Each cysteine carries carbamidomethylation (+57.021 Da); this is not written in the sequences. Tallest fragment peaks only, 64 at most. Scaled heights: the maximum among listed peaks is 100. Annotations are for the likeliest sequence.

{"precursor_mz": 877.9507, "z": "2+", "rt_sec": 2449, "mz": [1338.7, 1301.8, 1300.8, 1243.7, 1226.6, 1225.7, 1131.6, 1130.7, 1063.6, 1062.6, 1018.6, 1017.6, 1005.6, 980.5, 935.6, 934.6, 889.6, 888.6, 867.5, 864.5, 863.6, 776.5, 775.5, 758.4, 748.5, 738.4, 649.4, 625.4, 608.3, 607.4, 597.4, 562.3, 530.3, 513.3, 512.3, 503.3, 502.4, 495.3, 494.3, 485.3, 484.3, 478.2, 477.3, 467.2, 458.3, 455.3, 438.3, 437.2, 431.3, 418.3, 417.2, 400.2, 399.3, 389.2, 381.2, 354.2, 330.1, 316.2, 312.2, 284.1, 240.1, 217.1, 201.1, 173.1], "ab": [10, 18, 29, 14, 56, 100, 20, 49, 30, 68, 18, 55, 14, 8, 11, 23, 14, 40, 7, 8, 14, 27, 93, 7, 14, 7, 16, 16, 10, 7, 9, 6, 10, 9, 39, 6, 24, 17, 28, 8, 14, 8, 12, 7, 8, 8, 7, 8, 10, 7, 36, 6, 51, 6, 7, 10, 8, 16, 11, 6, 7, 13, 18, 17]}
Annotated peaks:
431.3 y4
502.4 y5
649.4 y6
748.5 y7
863.6 y8
934.6 y9
1005.6 y10
1062.6 y11
1225.7 y12
1338.7 y13
201.1 b2
316.2 b3
417.2 b4
530.3 b5
484.3 y5-H2O
494.3 y10-H2O++
399.3 b4-H2O
512.3 b5-H2O
173.1 a2
389.2 a4
418.3 b4 M+1
513.3 b5-H2O M+1
935.6 y9 M+1
1063.6 y11 M+1
1226.6 y12 M+1
Possible sequences:
* SLDTIYGAADVFANAVK (confident)
Modifications: none | Molecular formula: C79H123N19O26 | Calculated mass: 1753.8887 Da | Matched intensity: 51% | Bonds covered: 12 of 16 | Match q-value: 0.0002 | Order not shown by the fragments: S1-L2, N14-K17

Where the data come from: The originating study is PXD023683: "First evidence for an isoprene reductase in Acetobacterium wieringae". Recorded for this sample: organism: enrichment culture (Acetobacterium wieringae and Comamonas sp.); material: cells; medium: H2/bicarbonate minimal medium; treatment: isoprene; time: 10 days. Digestion protease: trypsin. The mass spectrometer used was Orbitrap Fusion Lumos, with HCD as the fragmentation method. Expect fragment mass errors of up to 0.5 m/z.